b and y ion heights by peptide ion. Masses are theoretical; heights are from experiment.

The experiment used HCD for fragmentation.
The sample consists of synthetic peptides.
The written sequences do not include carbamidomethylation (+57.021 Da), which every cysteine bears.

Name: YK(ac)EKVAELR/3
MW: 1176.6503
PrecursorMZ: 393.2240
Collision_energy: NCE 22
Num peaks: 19
175.119 40 y1+
244.645 60 y4++
288.203 230 y2+
294.179 50 y5++
296.160 40 b4++
334.176 210 b2+
345.695 150 b5++
358.227 50 y6++
381.213 130 b6++
417.246 280 y3+
422.748 350 y7++
445.735 30 b7++
463.219 140 b3+
488.283 639 y4+
507.801 999 y8++
587.351 160 y5+
591.314 110 b4+
690.382 60 b5+
715.446 20 y6+

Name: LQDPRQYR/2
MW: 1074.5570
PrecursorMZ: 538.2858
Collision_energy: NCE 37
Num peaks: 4
175.119 40 y1+
242.150 10 b2+
360.201 999 y5++
466.241 30 y3+

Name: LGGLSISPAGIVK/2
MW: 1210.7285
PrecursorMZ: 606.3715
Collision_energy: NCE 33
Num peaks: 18
147.113 120 y1+
171.113 280 b2+
228.134 979 b3+
246.181 140 y2+
341.218 110 b4+
359.265 30 y3+
416.287 120 y4+
428.250 110 b5+
487.324 30 y5+
541.334 40 b6+
584.377 579 y6+
671.409 999 y7+
725.419 20 b8+
784.493 430 y8+
871.525 989 y9+
984.609 60 y10+
1041.630 90 y11+
1098.652 170 y12+

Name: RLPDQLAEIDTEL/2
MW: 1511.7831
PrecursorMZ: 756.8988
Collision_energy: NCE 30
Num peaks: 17
261.145 60 y2+
270.192 110 b2+
362.211 100 b6++
397.730 170 b7++
462.251 190 b8++
482.272 130 b4+
518.793 90 b9++
576.306 50 b10++
610.331 160 b5+
626.830 130 b11++
723.415 280 b6+
794.452 360 b7+
923.495 999 b8+
1036.579 380 b9+
1151.605 450 b10+
1252.653 210 b11+
1381.696 60 b12+

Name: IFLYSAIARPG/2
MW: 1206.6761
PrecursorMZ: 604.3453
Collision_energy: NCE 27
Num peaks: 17
173.092 170 y2+
261.160 999 b2+
329.193 70 y3+
374.244 340 b3+
400.230 180 y4+
417.727 20 y8++
474.269 20 y9++
513.314 200 y5+
518.303 40 b9++
537.307 30 b4+
584.352 220 y6+
671.383 599 y7+
695.376 30 b6+
834.447 559 y8+
947.531 490 y9+
1035.599 90 b9+
1094.599 70 y10+

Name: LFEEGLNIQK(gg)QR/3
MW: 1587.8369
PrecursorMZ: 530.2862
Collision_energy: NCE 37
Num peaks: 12
175.119 200 y1+
261.160 170 b2+
303.178 210 y2+
545.315 649 y3+
576.266 50 b5+
673.374 999 y4+
786.458 450 y5+
803.393 50 b7+
900.501 609 y6+
1013.585 110 y7+
1070.607 220 y8+
1199.649 90 y9+

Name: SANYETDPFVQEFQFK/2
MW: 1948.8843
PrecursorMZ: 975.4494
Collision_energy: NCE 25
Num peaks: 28
147.113 50 y1+
159.076 60 b2+
273.119 350 b3+
294.181 150 y2+
422.240 100 y3+
436.183 250 b4+
565.225 230 b5+
569.308 160 y4+
585.303 40 y9++
666.273 90 b6+
698.351 170 y5+
781.300 200 b7+
826.409 340 y6+
839.393 50 y13++
896.415 30 y14++
925.478 140 y7+
1025.421 40 b9+
1072.546 50 y8+
1124.490 90 b10+
1169.599 999 y9+
1252.548 20 b11+
1284.626 320 y10+
1381.591 20 b12+
1385.674 460 y11+
1514.716 240 y12+
1528.659 10 b13+
1656.718 10 b14+
1677.780 60 y13+

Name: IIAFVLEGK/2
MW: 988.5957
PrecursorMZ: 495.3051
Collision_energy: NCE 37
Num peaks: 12
147.113 100 y1+
204.134 819 y2+
227.175 779 b2+
298.213 190 b3+
333.177 739 y3+
445.281 10 b4+
446.261 999 y4+
544.349 20 b5+
545.329 400 y5+
692.398 270 y6+
763.435 759 y7+
876.519 110 y8+

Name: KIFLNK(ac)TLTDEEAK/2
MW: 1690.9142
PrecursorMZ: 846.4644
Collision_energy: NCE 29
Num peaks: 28
147.113 351 y1+
218.150 675 y2+
242.186 256 b2+
347.193 216 y3+
389.255 216 b3+
476.235 418 y4+
502.339 256 b4+
591.262 283 y5+
616.382 40 b5+
673.372 54 b11++
692.310 432 y6+
725.875 216 y12++
782.417 148 y13++
786.487 162 b6+
805.394 472 y7+
887.535 162 b7+
906.441 810 y8+
1000.619 270 b8+
1076.547 500 y9+
1101.667 148 b9+
1190.590 999 y10+
1216.694 270 b10+
1303.674 648 y11+
1345.736 135 b11+
1450.742 958 y12+
1474.779 270 b12+
1545.816 162 b13+
1563.826 175 y13+

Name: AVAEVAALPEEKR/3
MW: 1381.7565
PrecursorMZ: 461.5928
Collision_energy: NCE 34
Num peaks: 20
171.113 679 b2+
175.119 160 y1+
242.150 340 b3+
303.214 200 y2+
329.680 470 y5++
371.193 230 b4+
386.222 100 y6++
421.740 40 y7++
432.257 80 y3+
457.259 130 y8++
506.793 80 y9++
541.298 20 b6+
561.299 60 y4+
571.314 20 y10++
606.833 40 y11++
658.352 999 y5+
771.436 190 y6+
842.473 250 y7+
913.510 290 y8+
1012.579 80 y9+

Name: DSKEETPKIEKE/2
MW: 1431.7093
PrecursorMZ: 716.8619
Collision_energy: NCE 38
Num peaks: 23
148.060 120 y1+
203.066 120 b2+
276.155 999 y2+
331.161 160 b3+
405.198 340 y3+
460.204 480 b4+
518.282 240 y4+
551.785 30 y9++
589.246 200 b5+
615.832 130 y10++
643.335 30 b11++
646.377 110 y5+
659.348 100 y11++
690.294 270 b6+
743.430 849 y6+
787.347 30 b7+
844.477 310 y7+
915.442 60 b8+
973.520 260 y8+
1028.526 90 b9+
1102.563 330 y9+
1157.568 80 b10+
1230.658 30 y10+